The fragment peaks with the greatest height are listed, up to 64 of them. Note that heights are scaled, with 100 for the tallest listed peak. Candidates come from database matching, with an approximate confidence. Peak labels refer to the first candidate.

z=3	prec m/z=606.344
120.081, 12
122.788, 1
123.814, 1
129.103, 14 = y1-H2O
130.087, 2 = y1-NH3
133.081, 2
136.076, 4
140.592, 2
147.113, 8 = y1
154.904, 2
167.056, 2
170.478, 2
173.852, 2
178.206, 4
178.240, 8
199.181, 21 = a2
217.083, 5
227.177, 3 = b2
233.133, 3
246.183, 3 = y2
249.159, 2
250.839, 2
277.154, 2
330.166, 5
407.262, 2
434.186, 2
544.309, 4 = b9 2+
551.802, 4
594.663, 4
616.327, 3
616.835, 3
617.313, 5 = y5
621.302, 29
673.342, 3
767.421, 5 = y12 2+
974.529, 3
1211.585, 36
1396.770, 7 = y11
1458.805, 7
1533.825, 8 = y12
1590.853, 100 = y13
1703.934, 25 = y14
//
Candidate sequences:
1. LLGHIRPNWIQENVK | 0.99
Molecular formula: C83H133N25O21
Theoretical neutral mass: 1816.0108 Da
Bonds covered: 8 of 14
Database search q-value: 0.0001
From protein: ethanolamine kinase (LOC113508323, A0A7E5X1P4)
Neutral mass: 1816.010 Da

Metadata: Species listed for the study: Spodoptera frugiperda and Trichoplusia ni. The sample: strain: High Five; material: cells; extract: tryptic peptides, high pH reversed-phase prefractionated; method: MaxQuant Andromeda peak list, HCD FTMS. Digestion was done with trypsin. Charge deconvolution was applied to those fragments whose charge was readable.